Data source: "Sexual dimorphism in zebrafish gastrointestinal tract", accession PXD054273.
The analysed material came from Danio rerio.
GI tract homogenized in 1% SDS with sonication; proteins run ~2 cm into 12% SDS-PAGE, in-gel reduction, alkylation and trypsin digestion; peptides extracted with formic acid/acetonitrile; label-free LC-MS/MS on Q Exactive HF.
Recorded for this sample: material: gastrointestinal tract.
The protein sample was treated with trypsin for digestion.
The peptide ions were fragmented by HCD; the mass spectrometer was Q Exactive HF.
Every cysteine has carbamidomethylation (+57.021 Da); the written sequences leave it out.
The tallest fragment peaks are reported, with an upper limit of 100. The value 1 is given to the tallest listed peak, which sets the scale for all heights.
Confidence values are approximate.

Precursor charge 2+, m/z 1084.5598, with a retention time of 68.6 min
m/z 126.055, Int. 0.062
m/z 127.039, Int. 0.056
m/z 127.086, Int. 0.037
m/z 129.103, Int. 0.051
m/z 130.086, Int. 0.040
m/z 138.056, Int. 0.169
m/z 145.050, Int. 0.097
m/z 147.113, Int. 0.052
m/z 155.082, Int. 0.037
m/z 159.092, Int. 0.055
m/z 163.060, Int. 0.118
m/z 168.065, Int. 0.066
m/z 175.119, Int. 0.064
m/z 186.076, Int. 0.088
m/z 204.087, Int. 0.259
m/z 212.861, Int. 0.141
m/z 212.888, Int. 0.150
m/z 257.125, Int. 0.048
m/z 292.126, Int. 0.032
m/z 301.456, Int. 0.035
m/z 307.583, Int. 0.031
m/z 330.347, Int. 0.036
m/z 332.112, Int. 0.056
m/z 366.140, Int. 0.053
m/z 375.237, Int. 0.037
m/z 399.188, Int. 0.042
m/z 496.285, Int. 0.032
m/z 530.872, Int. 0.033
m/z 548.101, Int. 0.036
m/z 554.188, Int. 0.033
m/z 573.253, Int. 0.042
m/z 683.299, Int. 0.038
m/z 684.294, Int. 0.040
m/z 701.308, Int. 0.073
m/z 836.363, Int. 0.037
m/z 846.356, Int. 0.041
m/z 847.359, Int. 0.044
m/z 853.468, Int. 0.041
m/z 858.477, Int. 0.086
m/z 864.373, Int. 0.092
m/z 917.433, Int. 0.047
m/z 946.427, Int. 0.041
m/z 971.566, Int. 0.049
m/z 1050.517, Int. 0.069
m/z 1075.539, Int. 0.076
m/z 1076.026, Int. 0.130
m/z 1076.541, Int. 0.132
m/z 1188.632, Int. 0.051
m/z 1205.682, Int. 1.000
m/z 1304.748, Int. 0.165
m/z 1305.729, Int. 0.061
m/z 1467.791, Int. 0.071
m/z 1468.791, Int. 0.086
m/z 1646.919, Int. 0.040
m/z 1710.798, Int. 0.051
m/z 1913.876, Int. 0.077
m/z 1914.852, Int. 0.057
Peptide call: ESDLQQYVPHLQNNTILR (probable)
Modified residues: none
Elemental formula: C94H150N28O31
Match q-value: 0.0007
Measured neutral mass: 2167.105 Da
Matched peaks: 175.119 -> y1, 257.125 -> int QQ, 332.112 -> b3, 573.253 -> b5, 683.299 -> b6-H2O, 684.294 -> b6-NH3, 701.308 -> b6, 846.356 -> b7-H2O, 847.359 -> b7-NH3, 853.468 -> y14-H2O++, 858.477 -> y7, 864.373 -> b7, 946.427 -> b8-NH3, 971.566 -> y8, 1075.539 -> precursor-H2O++, 1076.026 -> precursor-NH3++, 1188.632 -> y10-NH3, 1205.682 -> y10, 1304.748 -> y11, 1467.791 -> y12, 1468.791 -> y12 M+1